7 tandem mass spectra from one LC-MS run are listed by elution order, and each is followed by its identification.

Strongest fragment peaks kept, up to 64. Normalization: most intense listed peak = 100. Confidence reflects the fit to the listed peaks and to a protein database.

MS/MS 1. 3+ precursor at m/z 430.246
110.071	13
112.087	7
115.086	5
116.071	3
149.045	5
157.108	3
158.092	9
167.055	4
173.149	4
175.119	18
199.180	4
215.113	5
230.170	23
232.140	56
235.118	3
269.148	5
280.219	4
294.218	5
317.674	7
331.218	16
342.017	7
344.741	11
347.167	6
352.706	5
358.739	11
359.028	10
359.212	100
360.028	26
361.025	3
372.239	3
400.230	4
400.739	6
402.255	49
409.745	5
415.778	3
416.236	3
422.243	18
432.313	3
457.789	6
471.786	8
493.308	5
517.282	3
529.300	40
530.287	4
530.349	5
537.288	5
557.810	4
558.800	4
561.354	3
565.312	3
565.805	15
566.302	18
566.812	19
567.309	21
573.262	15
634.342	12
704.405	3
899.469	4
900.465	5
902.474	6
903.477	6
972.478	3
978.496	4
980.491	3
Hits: {"(tmt)-K(tmt)EPEDGR": "firm"}
Ion assignments:
112.087  Imm-R-NH3
157.108  y1-H2O
158.092  y1-NH3
175.119  y1
215.113  y2-NH3
230.170  cleaved tag
232.140  y2
294.218  b1++
347.167  y3
358.739  b2++
471.786  b4++
529.300  b5++
557.810  b6++
573.262  y5

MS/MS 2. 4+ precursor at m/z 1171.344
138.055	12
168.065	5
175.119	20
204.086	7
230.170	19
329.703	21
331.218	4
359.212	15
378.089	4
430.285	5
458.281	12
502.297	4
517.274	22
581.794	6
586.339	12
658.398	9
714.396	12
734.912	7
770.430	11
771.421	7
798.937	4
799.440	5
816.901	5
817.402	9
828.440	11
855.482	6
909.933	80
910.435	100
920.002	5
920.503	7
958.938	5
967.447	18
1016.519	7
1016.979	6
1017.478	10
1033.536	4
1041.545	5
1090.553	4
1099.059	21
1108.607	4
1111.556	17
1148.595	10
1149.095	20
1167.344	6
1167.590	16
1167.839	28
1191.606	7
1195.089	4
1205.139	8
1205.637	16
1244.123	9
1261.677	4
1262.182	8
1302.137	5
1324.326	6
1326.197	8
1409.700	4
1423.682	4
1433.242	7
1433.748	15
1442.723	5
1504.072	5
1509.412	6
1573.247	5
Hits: {"(tmt)-EVQQGGPADK(tmt)AGLENEDVIIEVNGENVQEEPYDRVVER": "firm"}
Ion assignments:
175.119  y1
230.170  cleaved tag
329.703  y5++
331.218  a1
359.212  b1
430.285  a2
458.281  b2
502.297  y4
517.274  y8++
581.794  y9++
586.339  b3
658.398  y5
714.396  b4
734.912  b10++
770.430  b11++
771.421  b5
798.937  b12++
799.440  b12++ M+1
816.901  y13++
817.402  y13++ M+1
828.440  b6
855.482  b13++
909.933  y15++
910.435  y15++ M+1
920.002  b14++
920.503  b14++ M+1
1016.519  y8-NH3
1033.536  y8
1041.545  b16++
1090.553  b17-NH3++
1099.059  b17++
1111.556  b9
1148.595  b18++
1149.095  b18++ M+1
1205.139  b19++
1205.637  b19++ M+1
1261.677  b20++
1262.182  b20++ M+1
1326.197  b21++

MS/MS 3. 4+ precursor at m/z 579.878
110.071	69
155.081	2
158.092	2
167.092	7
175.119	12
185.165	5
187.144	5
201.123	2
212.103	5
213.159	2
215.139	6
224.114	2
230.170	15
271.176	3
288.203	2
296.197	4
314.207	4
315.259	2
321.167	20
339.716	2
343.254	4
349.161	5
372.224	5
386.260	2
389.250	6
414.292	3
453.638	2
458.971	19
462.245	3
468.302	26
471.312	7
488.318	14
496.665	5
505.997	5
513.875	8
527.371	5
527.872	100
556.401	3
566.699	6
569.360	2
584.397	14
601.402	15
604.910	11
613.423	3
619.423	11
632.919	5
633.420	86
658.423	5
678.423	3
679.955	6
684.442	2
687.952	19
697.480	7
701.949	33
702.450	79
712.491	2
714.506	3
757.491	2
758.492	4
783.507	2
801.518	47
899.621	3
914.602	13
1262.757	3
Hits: {"(tmt)-LAGLLK(tmt)PGGHLVTLVTLR": "firm"}
Ion assignments:
110.071  Imm-H
155.081  PG internal
158.092  y1-NH3
175.119  y1
185.165  LV-CO internal
187.144  TL-CO internal
201.123  VT internal
212.103  PGG internal
213.159  LV internal
215.139  TL internal
230.170  cleaved tag
271.176  y2-NH3
288.203  y2
296.197  LVT-H2O internal
314.207  LVT internal
315.259  a1
343.254  b1
349.161  PGGH internal
372.224  y3-NH3
389.250  y3
414.292  b2
462.245  PGGHL internal
468.302  b10+++
471.312  b3
488.318  y4
505.997  b11+++
527.872  b6++
556.401  a4
569.360  K(tmt)PGG internal
584.397  b4
601.402  y5
604.910  b8++
633.420  b9++
684.442  y6-H2O
697.480  b5
701.949  b10++
702.450  y6
758.492  b11++
783.507  y7-H2O
801.518  y7
914.602  y8
1262.757  y12

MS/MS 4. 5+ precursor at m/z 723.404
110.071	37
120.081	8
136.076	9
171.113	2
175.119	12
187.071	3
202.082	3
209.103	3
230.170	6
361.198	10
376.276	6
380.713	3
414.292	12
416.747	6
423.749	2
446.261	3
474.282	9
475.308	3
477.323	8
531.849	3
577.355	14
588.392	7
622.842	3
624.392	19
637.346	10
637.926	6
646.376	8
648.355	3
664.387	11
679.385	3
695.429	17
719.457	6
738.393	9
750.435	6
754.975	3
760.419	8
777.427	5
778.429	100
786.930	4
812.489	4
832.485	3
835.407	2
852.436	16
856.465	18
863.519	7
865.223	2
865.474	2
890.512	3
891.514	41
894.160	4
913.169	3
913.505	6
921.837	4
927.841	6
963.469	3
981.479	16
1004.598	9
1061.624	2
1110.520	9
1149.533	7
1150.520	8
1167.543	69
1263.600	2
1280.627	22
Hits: {"(tmt)-NFRPQC(cam)IVLTGGPMTRPALLDITHAFTK(tmt)": "good"}
Ion assignments:
110.071  Imm-H
120.081  Imm-F
230.170  cleaved tag
376.276  y1
416.747  y5++
477.323  y2
622.842  b8++
624.392  y3
679.385  b9++
695.429  y4
786.930  b12++
832.485  y5
856.465  b21+++
894.160  b22+++
927.841  b23+++

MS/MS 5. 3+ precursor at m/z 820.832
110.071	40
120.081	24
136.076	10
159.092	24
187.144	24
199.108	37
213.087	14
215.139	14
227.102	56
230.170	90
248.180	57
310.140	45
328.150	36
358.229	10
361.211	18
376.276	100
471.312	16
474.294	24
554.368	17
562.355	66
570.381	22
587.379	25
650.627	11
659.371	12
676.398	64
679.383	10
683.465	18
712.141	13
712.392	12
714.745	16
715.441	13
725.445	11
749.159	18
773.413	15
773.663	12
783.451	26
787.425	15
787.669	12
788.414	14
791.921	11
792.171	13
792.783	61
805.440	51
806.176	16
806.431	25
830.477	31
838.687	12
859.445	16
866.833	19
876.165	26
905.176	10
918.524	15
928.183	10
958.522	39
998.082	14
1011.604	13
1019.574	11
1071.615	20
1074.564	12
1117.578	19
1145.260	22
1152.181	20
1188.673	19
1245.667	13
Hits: {"(tmt)-GALVIVNDLGGDFK(tmt)GIGK(tmt)": "good"}
Ion assignments:
120.081  Imm-F
230.170  cleaved tag
358.229  b2
376.276  y1
471.312  b3
554.368  y6++
570.381  b4
683.465  b5
725.445  y10++
1011.604  b8

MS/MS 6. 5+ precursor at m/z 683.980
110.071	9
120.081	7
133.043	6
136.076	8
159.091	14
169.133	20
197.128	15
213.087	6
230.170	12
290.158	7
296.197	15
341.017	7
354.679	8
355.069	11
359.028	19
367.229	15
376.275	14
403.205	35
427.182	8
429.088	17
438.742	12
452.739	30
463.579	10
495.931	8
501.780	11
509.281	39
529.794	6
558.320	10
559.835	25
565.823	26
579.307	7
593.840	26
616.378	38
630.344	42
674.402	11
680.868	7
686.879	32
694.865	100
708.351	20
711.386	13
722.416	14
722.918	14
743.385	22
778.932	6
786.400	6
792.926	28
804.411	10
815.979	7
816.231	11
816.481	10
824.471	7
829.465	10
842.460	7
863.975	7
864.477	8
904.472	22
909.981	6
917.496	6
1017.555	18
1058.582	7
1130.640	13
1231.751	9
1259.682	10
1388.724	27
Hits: {"(tmt)-K(tmt)PTTTMIPDVDC(cam)LLWAIGRDPNSK(tmt)": "good"}
Ion assignments:
133.043  Imm-C(cam)
159.091  Imm-W
230.170  cleaved tag
376.275  y1
427.182  PDVD internal
501.780  y7++
558.320  y8++
559.835  b6++
593.840  y9++
616.378  b7++
674.402  y4
686.879  y10++
722.416  b9++
722.918  b9++ M+1
829.465  b11++
1231.751  b7

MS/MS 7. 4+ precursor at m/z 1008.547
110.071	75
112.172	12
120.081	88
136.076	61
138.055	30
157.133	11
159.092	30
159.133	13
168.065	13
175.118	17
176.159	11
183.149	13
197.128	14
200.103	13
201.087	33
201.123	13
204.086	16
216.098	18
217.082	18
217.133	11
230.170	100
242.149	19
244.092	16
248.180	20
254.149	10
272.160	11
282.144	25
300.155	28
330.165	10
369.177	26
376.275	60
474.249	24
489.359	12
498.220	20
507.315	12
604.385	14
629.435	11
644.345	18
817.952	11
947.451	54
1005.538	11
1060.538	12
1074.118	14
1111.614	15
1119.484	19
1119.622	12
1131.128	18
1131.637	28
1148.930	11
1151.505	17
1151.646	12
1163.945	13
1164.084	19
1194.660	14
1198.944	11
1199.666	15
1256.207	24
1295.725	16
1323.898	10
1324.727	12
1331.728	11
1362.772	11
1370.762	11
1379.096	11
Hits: {"(ac)-ASVSELAC(cam)IYSALILHDDEVTVTEDK(tmt)INALIK(tmt)": "good"}
Ion assignments:
110.071  Imm-H
136.076  Imm-Y
201.087  b2
230.170  cleaved tag
272.160  a3
282.144  b3-H2O
300.155  b3
330.165  SEL internal
369.177  b4-H2O
376.275  y1
489.359  y2
498.220  b5-H2O
629.435  y7++
1131.128  y16++
1131.637  y16++ M+1
1199.666  y17++
1256.207  y18++

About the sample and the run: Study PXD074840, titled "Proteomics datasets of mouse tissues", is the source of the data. Derived from Mus musculus. Recorded for this sample: strain: C57BL/6N; sex: male and female mixed in TMT set. The protein sample was treated with trypsin for digestion. Instrument: Orbitrap Exploris 240 (fragmentation by HCD).